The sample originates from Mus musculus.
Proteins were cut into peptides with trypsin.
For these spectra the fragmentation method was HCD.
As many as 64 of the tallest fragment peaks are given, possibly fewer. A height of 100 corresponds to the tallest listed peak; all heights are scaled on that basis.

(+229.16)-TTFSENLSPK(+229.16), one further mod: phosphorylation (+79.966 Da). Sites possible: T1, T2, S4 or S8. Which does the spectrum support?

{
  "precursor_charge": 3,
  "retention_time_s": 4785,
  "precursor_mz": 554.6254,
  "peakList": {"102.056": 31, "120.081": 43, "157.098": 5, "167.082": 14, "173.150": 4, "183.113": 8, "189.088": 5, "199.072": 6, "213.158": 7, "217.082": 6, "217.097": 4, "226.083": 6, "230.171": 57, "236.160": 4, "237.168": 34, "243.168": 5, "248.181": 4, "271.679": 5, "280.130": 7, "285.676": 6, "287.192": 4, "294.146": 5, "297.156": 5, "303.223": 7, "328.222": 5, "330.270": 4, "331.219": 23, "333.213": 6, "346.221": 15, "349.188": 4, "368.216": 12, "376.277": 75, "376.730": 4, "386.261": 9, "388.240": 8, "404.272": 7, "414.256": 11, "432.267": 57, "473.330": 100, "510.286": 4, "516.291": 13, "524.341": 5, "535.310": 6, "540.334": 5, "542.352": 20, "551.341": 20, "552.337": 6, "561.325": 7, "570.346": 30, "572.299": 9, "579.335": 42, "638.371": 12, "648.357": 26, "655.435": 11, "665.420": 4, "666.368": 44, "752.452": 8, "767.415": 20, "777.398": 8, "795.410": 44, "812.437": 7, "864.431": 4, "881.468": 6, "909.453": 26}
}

The modification is placed on S8, which gives (+229.16)-TTFSENLS(+79.97)PK(+229.16). Fits S8, not S4: b4 at 666.368, b5 at 795.410 and b6 at 909.453. Placement on S8 fits b2 at 432.267, b4 at 666.368 and b5 at 795.410; placement on T2 does not. On the basis of b2 at 432.267, b4 at 666.368 and b5 at 795.410, the site that fits is S8, not T1.

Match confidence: firm, 99%
Assigned peaks: 102.056 (immonium E); 120.081 (immonium F); 189.088 (internal SE-28); 199.072 (internal SE-18); 217.082 (internal SE); 230.171 (whole tag); 237.168 (y2^2); 271.679 (y3-98^2); 303.223 (a1); 328.222 (y4-98^2); 331.219 (b1); 376.277 (y1); 404.272 (a2); 414.256 (b2-18); 432.267 (b2); 473.330 (y2); 542.352 (y3-98); 551.341 (a3); 561.325 (b3-18); 579.335 (b3); 638.371 (a4); 648.357 (b4-18); 655.435 (y4-98); 666.368 (b4); 767.415 (a5); 777.398 (b5-18); 795.410 (b5); 909.453 (b6)